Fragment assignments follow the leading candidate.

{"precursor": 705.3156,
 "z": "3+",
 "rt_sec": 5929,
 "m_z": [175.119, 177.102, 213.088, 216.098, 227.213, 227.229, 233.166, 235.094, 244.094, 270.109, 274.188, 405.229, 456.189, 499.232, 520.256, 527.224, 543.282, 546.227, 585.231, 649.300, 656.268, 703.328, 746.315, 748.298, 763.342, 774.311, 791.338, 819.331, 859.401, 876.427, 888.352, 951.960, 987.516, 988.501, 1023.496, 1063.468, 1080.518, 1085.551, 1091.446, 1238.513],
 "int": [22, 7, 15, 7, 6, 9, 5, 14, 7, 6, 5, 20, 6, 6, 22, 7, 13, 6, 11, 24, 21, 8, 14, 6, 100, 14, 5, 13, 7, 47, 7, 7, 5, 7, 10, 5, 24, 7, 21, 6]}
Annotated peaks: 175.119 y1, 274.188 y2, 405.229 y3, 520.256 y4, 649.300 y5, 763.342 y6, 876.427 y7, 1023.496 y8, 1080.518 y9, 527.224 b5, 656.268 b6, 819.331 b7, 1091.446 b10, 1238.513 b11, 746.315 y6-NH3, 859.401 y7-NH3, 888.352 b8-H2O, 499.232 a5, 791.338 a7, 213.088 int(PD), 216.098 int(SQ), 244.094 int(NE), 270.109 int(PDG), 456.189 int(PDGW), 585.231 int(PDGWE), 748.298 int(PDGWEY)
Shortlist:
1. APDGWEYSQGFINEDMVR (high)
Mods: none | Chemical formula: C93H132N24O31S | Monoisotopic mass: 2112.9211 Da | Precursor error: +1.8 ppm | Intensity explained: 79% | Cleavages seen: 12 of 17 | Protein's organism: Danio rerio | Precursor neutral mass: 2112.925 Da | Stretches of unproven order: A1-W5, S8-Q9

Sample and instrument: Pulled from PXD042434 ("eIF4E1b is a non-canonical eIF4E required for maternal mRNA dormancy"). The biological material was derived from Danio rerio. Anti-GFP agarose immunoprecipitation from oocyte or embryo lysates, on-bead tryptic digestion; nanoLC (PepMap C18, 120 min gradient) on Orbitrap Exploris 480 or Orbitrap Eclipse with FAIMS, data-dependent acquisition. Digestion of the proteins employed trypsin. Fragmentation was carried out by HCD.